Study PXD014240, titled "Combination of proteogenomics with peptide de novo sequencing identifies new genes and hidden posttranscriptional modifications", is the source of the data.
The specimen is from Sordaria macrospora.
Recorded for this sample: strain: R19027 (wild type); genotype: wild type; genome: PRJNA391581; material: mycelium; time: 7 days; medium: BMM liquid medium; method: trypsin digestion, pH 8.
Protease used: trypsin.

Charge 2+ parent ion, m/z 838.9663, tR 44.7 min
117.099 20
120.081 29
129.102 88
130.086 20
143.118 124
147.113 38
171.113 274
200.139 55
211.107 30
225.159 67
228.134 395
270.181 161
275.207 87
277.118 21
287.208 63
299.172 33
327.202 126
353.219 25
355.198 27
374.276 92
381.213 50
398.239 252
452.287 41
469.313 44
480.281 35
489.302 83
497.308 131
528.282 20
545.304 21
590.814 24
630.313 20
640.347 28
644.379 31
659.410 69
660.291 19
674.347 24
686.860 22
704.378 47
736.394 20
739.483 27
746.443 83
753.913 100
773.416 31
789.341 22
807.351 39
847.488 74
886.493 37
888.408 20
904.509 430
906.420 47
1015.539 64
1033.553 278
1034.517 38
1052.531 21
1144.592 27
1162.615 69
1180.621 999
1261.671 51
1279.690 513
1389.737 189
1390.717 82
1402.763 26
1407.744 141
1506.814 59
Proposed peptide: AVVQVFEGTSGIDVKK (firm)
PTMs: none | Calculated mass: 1675.9145 Da | Explained intensity: 88% | Measured neutral mass: 1675.918 Da | Order taken from the database: A1-V2, G11-I12
Peak labels: imm. F at 120.081, y1-H2O at 129.102, y1-NH3 at 130.086, a2 at 143.118, y1 at 147.113, b2 at 171.113, VQ-CO internal at 200.139, VQ internal at 228.134, b3 at 270.181, y2 at 275.207, FE internal at 277.118, VVQ internal at 327.202, y3 at 374.276, b4-NH3 at 381.213, b4 at 398.239, a5 at 469.313, b5-NH3 at 480.281, y4 at 489.302, b5 at 497.308, y11(2+) at 590.814, y12(2+) at 640.347, b6 at 644.379, y6 at 659.410, y13(2+) at 704.378, y7 at 746.443, y14(2+) at 753.913, b7 at 773.416, y8 at 847.488, y9-H2O at 886.493, y9 at 904.509, y10-H2O at 1015.539, y10 at 1033.553, y11-H2O at 1162.615, y11 at 1180.621, y12-H2O at 1261.671, y12 at 1279.690, y13-H2O at 1389.737, y13-NH3 at 1390.717, y13 at 1407.744, y14 at 1506.814